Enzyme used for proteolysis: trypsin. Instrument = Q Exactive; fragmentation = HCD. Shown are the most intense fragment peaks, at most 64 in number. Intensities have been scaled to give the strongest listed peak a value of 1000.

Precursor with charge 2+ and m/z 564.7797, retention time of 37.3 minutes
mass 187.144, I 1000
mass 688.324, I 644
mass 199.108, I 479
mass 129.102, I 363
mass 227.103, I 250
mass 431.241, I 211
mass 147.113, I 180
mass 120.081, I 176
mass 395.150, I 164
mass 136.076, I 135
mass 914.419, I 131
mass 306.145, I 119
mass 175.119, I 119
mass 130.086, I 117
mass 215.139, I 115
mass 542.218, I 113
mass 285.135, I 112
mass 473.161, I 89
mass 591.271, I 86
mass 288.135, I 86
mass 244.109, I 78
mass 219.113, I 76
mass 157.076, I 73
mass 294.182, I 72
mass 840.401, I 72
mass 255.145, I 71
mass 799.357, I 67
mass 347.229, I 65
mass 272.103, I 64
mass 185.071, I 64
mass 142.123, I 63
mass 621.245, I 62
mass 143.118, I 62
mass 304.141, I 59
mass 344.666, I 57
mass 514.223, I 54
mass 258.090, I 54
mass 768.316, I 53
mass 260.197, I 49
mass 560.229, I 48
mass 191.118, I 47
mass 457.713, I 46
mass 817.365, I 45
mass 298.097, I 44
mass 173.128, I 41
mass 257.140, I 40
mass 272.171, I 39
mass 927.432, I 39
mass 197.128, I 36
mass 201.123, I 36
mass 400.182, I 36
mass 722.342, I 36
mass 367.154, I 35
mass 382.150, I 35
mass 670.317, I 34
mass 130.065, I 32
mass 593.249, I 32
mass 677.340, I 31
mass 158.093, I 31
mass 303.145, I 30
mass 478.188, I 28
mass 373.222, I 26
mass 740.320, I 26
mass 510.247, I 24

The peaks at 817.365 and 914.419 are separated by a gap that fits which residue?
gap=97.054; residue=proline (P); residue mass=97.053

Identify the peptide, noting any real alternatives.
TLPEPC[Carbamidomethyl]HFK
Posterior probability: 99%

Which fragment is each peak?
147.113 -> y1 | 294.182 -> y2 | 431.241 -> y3 | 591.271 -> y4 | 688.324 -> y5 | 344.666 -> y5(2+) | 817.365 -> y6 | 914.419 -> y7 | 457.713 -> y7(2+) | 215.139 -> b2 | 129.102 -> y1-H2O | 130.086 -> y1-NH3 | 799.357 -> y6-H2O | 400.182 -> y6-H2O(2+) | 197.128 -> b2-H2O | 187.144 -> a2 | 199.108 -> int PE-CO | 227.103 -> int PE | 257.140 -> int HF-CO | 258.090 -> int PC[Carbamidomethyl] | 285.135 -> int HF | 298.097 -> int C[Carbamidomethyl]H | 395.150 -> int PC[Carbamidomethyl]H | 542.218 -> int PC[Carbamidomethyl]HF | 621.245 -> int PEPC[Carbamidomethyl]H | 768.316 -> int PEPC[Carbamidomethyl]HF | 120.081 -> immonium F

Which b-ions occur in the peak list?
b2.

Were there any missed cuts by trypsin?
There are none.

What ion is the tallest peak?
m/z 187.144 is a2: the first 2 residues (TL), charge 1+, minus CO.

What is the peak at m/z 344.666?
m/z 344.666 is due to y5(2+), that is, the last 5 residues (PCHFK), charge 2+.